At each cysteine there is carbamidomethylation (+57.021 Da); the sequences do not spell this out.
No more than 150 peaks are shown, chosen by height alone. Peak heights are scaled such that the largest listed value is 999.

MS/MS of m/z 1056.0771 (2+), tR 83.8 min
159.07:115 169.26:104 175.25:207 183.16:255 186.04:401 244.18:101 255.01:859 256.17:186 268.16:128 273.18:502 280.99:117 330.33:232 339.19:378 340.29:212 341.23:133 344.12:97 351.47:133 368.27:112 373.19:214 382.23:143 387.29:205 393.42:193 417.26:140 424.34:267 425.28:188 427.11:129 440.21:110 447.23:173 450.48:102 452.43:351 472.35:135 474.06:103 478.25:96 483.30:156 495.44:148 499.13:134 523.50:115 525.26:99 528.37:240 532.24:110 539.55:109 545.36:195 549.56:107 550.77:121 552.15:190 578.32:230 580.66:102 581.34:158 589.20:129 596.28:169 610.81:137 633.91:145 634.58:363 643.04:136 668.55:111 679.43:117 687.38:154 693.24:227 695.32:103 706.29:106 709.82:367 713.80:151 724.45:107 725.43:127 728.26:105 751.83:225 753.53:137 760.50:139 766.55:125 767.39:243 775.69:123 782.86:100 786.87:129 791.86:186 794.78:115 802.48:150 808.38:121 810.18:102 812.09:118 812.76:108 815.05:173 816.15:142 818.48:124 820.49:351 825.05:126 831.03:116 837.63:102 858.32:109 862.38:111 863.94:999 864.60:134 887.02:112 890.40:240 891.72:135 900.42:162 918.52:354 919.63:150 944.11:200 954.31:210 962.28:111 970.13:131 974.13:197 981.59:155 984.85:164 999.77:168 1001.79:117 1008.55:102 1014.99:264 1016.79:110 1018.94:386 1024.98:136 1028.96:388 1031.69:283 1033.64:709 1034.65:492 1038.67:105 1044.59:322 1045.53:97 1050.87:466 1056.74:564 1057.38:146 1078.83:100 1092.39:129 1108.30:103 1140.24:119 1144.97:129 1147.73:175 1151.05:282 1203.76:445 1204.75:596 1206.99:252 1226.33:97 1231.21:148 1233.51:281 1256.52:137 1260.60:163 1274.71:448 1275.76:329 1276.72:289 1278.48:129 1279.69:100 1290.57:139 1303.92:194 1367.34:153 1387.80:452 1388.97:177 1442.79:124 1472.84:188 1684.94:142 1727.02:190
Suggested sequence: GQSLPLGAIAGIDASNTASVIR (very strong, 99%)
Mods: none
Calculated monoisotopic mass: 2110.1382 Da
Intensity explained: 26%
Bonds covered: 14 of 21
Source protein: Thiamine-phosphate synthase (thiE, A0A2N9AJC4)
Position in protein: 178-199
Taxon: Methylorubrum extorquens
Fragment ions:
| m/z | ion |
|---|---|
| 863.94 | y18 2+ |
| 1033.64 | y10 |
| 273.18 | b3 |
| 1034.65 | y10 iso1 |
| 1387.80 | y14 |
| 1274.71 | y13 |
| 1203.76 | y12 |
| 186.04 | b2 |
| 918.52 | y9 |
| 820.49 | b9-NH3 |
| 1275.76 | y13 iso1 |
| 528.37 | y5-NH3 |
| 578.32 | b6-H2O |
| 175.25 | y1 |
| 387.29 | y3 |
| 545.36 | y5 |
| 1388.97 | y14 iso1 |
| 815.05 | y17 2+ |
| 596.28 | b6 |
| 483.30 | b5 |
| 919.63 | y9 iso1 |
| 760.50 | y7 |
| 368.27 | b4-H2O |
| 724.45 | b8 |
| 837.63 | b9 |

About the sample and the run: Sample: Methylorubrum extorquens PA1. Sample conditions: strain: PA1; material: bacterial cells; setting: in planta (Arabidopsis thaliana phyllosphere). Enzyme used for proteolysis: trypsin. Acquisition details: instrument Orbitrap Fusion, fragmentation HCD. Low-resolution MS/MS; allow 0.5 m/z on fragment masses.